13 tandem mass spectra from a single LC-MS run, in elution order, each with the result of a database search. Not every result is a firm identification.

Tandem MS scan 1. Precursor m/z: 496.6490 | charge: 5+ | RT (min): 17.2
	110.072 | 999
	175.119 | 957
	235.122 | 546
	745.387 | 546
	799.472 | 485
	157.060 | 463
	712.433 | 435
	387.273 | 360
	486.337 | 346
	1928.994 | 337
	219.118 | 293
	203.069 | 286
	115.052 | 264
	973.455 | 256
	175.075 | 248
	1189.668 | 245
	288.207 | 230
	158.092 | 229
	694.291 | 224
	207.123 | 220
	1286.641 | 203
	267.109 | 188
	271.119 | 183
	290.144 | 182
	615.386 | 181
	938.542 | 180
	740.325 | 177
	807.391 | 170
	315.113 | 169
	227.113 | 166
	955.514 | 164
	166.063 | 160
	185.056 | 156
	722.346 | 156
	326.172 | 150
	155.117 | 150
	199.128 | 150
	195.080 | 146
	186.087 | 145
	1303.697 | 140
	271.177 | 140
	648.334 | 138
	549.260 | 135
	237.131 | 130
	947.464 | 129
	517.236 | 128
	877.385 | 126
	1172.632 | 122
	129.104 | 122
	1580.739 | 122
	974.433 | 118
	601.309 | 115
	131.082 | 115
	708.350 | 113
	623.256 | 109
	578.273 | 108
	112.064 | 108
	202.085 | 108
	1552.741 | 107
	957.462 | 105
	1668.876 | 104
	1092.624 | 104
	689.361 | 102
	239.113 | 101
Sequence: SDNPHENPRENPHRSPEVVLR 99%
Monoisotopic mass: 2478.2112 Da; Backbone bonds with an ion: 13 of 20; Order not fixed by the main ion series: S1-D2, N3-P4, E6-E10, H13-R14
Identified fragments: y1 (175.12); y2 (288.21); y3 (387.27); y4 (486.34); y5 (615.39); y6 (712.43); y7 (799.47); y9 (1092.62); y10 (1189.67); y11 (1303.70); y16 (1928.99); y17^3 (689.36); b2 (203.07); b12^2 (694.29); y1-NH3 (158.09); y2-NH3 (271.18); y8-NH3 (938.54); y10-NH3 (1172.63); y14-NH3 (1668.88); b2-H2O (185.06); b5-H2O^2 (267.11); a2 (175.08); int(PEV) (326.17); immonium H (110.07)

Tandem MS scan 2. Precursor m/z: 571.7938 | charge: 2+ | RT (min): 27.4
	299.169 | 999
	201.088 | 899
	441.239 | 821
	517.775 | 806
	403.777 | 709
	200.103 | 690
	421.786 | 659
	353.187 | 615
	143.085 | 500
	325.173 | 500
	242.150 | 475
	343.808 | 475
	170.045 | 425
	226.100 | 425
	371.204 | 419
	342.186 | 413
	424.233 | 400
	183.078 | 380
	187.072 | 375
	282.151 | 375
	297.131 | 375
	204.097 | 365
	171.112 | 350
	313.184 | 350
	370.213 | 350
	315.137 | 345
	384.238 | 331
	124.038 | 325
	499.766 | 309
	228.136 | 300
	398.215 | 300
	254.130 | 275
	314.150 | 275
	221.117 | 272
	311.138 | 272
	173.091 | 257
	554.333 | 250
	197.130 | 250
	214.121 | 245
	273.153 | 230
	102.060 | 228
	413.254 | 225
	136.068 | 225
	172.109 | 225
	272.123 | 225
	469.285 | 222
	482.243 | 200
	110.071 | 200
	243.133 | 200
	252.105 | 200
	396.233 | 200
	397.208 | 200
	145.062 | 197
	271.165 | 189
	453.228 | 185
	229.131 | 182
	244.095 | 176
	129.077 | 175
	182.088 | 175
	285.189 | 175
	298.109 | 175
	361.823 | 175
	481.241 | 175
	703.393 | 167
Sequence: AAVQAVAEAQNA 90%
Monoisotopic mass: 1141.5728 Da; Backbone bonds with an ion: 4 of 11; Order not fixed by the main ion series: A1-V3, V6-Q10, N11-A12
Identified fragments: y2 (204.10); b3 (242.15); b4 (370.21); b5 (441.24); y2-NH3 (187.07); b4-NH3 (353.19)

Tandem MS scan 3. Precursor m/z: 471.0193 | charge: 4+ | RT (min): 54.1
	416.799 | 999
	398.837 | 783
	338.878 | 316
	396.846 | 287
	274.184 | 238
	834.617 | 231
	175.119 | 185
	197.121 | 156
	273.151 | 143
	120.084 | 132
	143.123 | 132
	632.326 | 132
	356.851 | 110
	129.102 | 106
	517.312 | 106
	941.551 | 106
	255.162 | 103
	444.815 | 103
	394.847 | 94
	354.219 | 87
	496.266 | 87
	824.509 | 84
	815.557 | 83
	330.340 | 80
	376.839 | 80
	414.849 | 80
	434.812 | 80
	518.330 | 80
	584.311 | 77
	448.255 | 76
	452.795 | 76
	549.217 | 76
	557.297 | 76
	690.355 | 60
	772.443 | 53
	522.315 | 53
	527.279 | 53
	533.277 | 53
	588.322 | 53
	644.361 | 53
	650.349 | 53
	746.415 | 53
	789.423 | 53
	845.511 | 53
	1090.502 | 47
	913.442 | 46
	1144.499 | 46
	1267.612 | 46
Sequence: TPGKPVNFVPVIDKDVR 90%
Monoisotopic mass: 1880.0520 Da; Backbone bonds with an ion: 5 of 16; Order not fixed by the main ion series: T1-V9, P10-I12, K14-D15
Identified fragments: y1 (175.12); y2 (274.18); y4 (517.31); y5 (632.33); y8 (941.55)

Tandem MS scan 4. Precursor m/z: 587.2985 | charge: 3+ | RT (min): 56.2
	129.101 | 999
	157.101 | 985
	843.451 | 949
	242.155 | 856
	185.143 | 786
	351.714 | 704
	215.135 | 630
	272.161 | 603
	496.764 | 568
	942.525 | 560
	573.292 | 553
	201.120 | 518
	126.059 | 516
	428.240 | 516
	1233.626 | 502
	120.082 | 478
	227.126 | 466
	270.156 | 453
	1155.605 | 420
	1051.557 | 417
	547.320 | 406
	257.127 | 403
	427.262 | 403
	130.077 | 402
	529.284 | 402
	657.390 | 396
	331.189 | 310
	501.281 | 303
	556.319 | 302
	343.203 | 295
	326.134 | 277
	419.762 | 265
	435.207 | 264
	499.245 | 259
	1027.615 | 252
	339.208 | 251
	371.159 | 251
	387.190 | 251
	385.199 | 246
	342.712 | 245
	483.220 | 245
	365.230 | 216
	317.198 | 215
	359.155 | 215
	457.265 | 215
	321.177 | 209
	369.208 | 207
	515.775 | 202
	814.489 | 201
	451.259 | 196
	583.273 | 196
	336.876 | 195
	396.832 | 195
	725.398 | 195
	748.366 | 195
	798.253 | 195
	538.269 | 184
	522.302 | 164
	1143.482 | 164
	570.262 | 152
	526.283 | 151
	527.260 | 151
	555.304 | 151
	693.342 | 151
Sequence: NSPEVSGFVGEKWAPR 90%
Monoisotopic mass: 1758.8689 Da; Backbone bonds with an ion: 6 of 15; Order not fixed by the main ion series: N1-V5, S6-F8, G10-E11, A14-R16
Identified fragments: y3 (343.20); y4 (529.28); y5 (657.39); y7 (843.45); y8 (942.53); y11 (1233.63); y6-NH3^2 (385.20); immonium F (120.08)

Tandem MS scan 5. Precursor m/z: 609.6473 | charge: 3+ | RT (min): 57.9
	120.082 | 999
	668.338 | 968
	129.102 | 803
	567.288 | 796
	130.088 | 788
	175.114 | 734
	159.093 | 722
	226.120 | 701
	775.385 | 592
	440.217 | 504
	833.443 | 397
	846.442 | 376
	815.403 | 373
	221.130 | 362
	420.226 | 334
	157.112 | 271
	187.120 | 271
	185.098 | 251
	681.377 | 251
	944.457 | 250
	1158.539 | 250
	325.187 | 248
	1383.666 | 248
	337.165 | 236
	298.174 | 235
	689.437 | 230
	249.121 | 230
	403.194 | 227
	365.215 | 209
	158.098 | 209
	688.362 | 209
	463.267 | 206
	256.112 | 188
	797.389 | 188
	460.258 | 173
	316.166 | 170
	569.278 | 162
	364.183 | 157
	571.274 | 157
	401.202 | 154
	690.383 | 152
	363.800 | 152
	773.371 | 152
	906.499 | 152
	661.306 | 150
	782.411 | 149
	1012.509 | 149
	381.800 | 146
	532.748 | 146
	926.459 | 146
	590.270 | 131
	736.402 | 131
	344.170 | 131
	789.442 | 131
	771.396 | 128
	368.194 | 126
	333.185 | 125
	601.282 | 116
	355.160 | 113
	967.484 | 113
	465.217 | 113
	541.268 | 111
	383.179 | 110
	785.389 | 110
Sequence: TTIKPQVDEFTFSTGR 99%
Monoisotopic mass: 1825.9210 Da; Backbone bonds with an ion: 8 of 15; Order not fixed by the main ion series: T1-K4, P5-Q6, V7-D8, T14-R16
Identified fragments: y3 (333.19); y4 (420.23); y5 (567.29); y6 (668.34); y7 (815.40); y8 (944.46); y10 (1158.54); y12 (1383.67); y3-NH3 (316.17); y4-NH3 (403.19); y7-H2O (797.39); b3-H2O (298.17); int(PQV) (325.19); int(PQVD) (440.22); immonium F (120.08)

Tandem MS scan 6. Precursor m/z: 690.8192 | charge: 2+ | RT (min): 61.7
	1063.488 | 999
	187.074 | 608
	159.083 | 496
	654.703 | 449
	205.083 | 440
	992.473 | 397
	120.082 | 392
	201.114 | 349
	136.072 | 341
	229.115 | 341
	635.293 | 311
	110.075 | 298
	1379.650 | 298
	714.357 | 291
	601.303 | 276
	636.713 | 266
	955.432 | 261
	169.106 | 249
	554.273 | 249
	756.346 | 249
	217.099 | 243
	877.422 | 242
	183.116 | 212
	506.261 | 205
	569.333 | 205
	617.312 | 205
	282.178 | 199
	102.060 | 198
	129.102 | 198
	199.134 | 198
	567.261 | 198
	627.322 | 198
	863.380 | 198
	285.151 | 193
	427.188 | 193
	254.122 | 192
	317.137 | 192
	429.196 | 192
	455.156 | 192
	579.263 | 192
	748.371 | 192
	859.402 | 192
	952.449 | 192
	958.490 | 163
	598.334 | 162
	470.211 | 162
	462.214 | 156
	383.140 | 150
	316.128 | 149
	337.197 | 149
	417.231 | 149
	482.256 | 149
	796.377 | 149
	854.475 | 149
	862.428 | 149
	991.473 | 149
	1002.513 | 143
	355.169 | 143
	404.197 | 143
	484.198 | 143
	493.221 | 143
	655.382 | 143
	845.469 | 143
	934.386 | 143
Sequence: ADELERFSDLDA 90%
Monoisotopic mass: 1379.6205 Da; Backbone bonds with an ion: 5 of 11; Order not fixed by the main ion series: A1-D2, E3-L4, E5-R6, F7-D9, D11-A12
Identified fragments: y2 (205.08); y8 (952.45); b2 (187.07); b4 (429.20); b6 (714.36); b9 (1063.49); immonium F (120.08)

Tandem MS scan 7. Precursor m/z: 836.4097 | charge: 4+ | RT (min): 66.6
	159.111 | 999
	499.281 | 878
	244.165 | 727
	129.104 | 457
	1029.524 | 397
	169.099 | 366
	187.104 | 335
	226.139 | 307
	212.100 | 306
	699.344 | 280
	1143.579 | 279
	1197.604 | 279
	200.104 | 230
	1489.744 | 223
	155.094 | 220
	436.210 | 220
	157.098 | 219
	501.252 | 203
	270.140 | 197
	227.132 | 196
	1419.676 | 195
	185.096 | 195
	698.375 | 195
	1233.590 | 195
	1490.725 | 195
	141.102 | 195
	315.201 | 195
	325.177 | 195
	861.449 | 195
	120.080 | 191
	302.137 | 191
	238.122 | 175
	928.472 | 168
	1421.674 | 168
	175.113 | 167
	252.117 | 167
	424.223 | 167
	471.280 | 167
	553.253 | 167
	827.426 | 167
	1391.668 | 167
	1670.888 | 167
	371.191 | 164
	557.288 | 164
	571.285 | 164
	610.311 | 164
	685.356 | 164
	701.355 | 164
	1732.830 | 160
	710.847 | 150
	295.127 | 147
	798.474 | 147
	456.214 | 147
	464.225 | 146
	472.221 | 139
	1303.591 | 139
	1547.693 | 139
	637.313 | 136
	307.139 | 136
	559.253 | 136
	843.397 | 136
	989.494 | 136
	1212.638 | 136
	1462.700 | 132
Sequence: SVDKEWRELFEAQGGPNTTPATTEAQPSAPK 90%
Monoisotopic mass: 3341.6164 Da; Backbone bonds with an ion: 14 of 30; Order not fixed by the main ion series: S1-V2, K4-L9, F10-E11, Q13-G15, P16-T19, P20-A21, A25-Q26, P27-S28, P30-K31
Identified fragments: y2 (244.17); y3 (315.20); y5 (499.28); y7 (698.38); y8 (827.43); y9 (928.47); y10 (1029.52); y12 (1197.60); b2 (187.10); b3 (302.14); b9 (1143.58); b11 (1419.68); b12 (1490.73); b15 (1732.83); y6-NH3 (610.31); b2-H2O (169.10); b10-NH3^2 (637.31); b11-H2O^2 (701.36); b27-NH3^2 (1462.70); a2 (159.11); int(AQ) (200.10); int(PN) (212.10); int(TTPA) (371.19); int(DKEW) (559.25); immonium F (120.08)

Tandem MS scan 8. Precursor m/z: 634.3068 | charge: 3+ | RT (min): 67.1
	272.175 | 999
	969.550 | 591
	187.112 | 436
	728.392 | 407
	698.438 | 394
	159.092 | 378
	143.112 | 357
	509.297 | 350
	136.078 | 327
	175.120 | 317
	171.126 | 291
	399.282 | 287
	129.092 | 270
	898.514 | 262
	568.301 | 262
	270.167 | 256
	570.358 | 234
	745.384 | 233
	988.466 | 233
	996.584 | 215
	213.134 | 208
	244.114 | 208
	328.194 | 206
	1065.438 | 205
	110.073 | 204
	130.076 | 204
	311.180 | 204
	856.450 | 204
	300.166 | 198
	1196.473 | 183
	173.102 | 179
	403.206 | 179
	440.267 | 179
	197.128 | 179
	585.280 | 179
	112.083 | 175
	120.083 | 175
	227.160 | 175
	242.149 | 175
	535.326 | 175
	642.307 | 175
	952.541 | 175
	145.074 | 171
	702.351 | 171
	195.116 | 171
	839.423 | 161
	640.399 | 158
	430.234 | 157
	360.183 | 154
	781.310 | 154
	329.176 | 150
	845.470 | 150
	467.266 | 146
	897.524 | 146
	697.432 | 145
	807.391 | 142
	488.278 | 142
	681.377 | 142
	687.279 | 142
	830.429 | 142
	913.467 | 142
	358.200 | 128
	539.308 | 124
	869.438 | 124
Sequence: M[Oxidation]DNPVNILNEQEALER 90%
Monoisotopic mass: 1899.8996 Da; Backbone bonds with an ion: 5 of 15; Order not fixed by the main ion series: M1-N6, N9-E10, Q11-E12, A13-E15
Identified fragments: y1 (175.12); y4 (488.28); y6 (745.38); y8 (988.47); b6 (687.28); y5-H2O^2 (300.17)

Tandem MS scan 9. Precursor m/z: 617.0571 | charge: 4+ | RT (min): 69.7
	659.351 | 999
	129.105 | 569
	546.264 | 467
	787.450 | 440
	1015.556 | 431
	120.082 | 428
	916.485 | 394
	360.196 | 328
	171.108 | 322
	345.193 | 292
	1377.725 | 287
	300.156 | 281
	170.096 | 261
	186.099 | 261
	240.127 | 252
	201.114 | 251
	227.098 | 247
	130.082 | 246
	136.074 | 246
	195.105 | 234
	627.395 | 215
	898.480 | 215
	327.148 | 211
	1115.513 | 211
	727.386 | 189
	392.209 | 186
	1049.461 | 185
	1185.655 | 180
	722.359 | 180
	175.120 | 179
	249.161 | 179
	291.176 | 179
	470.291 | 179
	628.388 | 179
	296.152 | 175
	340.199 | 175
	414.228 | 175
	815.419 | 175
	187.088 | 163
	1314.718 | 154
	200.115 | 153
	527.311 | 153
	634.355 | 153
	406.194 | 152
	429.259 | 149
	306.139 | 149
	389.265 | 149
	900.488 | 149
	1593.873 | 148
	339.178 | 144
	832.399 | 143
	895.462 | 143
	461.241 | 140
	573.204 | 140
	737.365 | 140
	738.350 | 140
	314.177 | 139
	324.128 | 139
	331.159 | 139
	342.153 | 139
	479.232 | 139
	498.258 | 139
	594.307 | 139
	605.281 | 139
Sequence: GGTSGPNHDAASVEAVVEKLGENAR 90%
Monoisotopic mass: 2464.1942 Da; Backbone bonds with an ion: 9 of 24; Order not fixed by the main ion series: G1-V13, A15-V16, G21-E22, N23-A24
Identified fragments: y1 (175.12); y3 (360.20); y5 (546.26); y6 (659.35); y7 (787.45); y8 (916.49); y9 (1015.56); y11 (1185.66); y12 (1314.72); y8-H2O (898.48); int(VEA) (300.16); int(HDA) (324.13)

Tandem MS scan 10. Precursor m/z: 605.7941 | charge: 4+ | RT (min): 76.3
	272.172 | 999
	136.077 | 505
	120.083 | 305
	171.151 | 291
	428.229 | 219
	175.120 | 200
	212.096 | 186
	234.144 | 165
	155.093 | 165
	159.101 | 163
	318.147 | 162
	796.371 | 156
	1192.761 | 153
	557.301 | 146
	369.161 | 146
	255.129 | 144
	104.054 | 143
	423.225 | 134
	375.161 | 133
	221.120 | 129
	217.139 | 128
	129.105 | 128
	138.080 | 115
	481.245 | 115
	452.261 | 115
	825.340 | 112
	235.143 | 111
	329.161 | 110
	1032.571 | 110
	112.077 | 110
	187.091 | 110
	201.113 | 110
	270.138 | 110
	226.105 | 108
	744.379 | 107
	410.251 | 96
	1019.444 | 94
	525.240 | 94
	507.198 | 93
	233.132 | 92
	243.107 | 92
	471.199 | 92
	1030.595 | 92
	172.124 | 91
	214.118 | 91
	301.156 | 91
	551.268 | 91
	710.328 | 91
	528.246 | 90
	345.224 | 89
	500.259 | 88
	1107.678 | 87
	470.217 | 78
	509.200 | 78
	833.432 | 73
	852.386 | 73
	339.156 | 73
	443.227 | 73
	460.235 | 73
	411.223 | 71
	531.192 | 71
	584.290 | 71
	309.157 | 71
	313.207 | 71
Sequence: MLSETGLITFDPGYVSTGSTESK 60%; else something unlisted 40%
Identified fragments: y2 (234.14); y5 (551.27); y8 (796.37); a2 (217.14); immonium M (104.05); immonium F (120.08); immonium Y (136.08)

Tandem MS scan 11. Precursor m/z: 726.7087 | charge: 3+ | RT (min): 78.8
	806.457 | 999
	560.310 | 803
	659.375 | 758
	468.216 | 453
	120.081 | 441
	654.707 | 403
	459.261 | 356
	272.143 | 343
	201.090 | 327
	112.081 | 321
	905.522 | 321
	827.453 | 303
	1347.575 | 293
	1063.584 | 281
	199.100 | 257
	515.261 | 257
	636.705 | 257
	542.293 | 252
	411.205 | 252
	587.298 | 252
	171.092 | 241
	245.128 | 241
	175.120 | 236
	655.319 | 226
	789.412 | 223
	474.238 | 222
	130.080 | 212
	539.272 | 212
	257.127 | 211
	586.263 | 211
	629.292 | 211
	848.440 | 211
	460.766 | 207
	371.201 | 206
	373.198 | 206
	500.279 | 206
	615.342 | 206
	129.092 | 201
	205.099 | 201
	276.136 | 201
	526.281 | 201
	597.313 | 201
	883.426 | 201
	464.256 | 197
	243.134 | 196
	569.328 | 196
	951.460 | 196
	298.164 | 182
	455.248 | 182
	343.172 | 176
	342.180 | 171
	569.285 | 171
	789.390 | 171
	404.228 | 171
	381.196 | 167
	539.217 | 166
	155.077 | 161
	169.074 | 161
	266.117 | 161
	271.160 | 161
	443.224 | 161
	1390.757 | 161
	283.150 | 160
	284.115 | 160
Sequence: AEAGAFGALPTEGTVFVTVANR 90%
Monoisotopic mass: 2177.1117 Da; Backbone bonds with an ion: 9 of 21; Order not fixed by the main ion series: A1-E2, A3-L9, P10-E12, G13-T14, V19-N21
Identified fragments: y1 (175.12); y4 (459.26); y5 (560.31); y6 (659.38); y7 (806.46); y8 (905.52); y10 (1063.58); y13 (1390.76); b2 (201.09); y3-NH3 (343.17); y5-NH3^2 (272.14); y7-NH3 (789.41); b7-H2O (586.26); int(GAF) (276.14); immonium F (120.08)

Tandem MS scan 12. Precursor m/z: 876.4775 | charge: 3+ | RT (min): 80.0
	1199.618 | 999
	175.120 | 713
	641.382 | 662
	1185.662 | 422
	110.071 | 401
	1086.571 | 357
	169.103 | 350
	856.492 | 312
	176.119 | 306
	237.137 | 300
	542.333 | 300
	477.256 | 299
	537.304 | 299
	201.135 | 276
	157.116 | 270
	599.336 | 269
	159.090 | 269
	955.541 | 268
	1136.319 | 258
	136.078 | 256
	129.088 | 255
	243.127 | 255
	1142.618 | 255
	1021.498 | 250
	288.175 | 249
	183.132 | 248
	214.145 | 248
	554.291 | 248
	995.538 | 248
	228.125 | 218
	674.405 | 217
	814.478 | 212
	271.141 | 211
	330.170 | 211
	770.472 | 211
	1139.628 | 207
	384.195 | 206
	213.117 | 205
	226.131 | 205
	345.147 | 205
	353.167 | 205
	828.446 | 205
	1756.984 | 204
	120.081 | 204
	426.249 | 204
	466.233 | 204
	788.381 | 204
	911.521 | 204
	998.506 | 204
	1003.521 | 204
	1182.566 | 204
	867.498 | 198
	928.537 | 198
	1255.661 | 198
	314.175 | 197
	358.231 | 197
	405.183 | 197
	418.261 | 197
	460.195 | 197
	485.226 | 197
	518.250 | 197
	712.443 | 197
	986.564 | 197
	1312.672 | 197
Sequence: RTGGVVAVSGAEDLIVSADRVTWLR 90%
Monoisotopic mass: 2626.4191 Da; Backbone bonds with an ion: 8 of 24; Order not fixed by the main ion series: R1-T2, G3-A7, V8-A11, E12-D13, I15-R20, T22-L24
Identified fragments: y1 (175.12); y4^2 (288.18); y5 (674.41); y23^2 (1185.66); b7 (641.38); b11 (955.54); b13 (1199.62); b14 (1312.67); y9-NH3 (1086.57); y14-NH3^2 (828.45); b13-NH3 (1182.57); int(SGAE) (345.15); immonium W (159.09)

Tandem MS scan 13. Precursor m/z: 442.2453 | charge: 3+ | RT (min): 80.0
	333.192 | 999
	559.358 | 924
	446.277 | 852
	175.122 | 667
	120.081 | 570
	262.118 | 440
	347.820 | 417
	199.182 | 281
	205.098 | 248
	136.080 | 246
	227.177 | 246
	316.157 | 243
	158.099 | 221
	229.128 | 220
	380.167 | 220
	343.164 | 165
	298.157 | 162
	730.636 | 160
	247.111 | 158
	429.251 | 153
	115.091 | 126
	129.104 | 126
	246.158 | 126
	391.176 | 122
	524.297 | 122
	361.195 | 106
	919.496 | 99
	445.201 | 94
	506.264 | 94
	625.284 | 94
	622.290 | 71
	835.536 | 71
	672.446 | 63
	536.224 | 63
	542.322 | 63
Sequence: FGGVEYLLLSAR 99%
Monoisotopic mass: 1323.7187 Da; Backbone bonds with an ion: 9 of 11; Order not fixed by the main ion series: F1-G2, E5-Y6
Identified fragments: y1 (175.12); y2 (246.16); y3 (333.19); y4 (446.28); y5 (559.36); y6 (672.45); b2 (205.10); b3 (262.12); b4 (361.20); y2-NH3 (229.13); y3-NH3 (316.16); y4-NH3 (429.25); y5-NH3 (542.32); int(LL-CO) (199.18); int(LL) (227.18); int(GGVE) (343.16); immonium F (120.08); immonium Y (136.08)

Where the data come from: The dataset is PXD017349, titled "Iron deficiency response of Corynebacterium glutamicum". The material is from Corynebacterium glutamicum ATCC 13032. Conditions of this sample: strain: ATCC 13032; genotype: wild type; material: cells; medium: glucose minimal medium; time: late exponential phase; treatment: regular iron; dose: 36 µM iron. Protease: trypsin. The instrument used was TripleTOF 6600.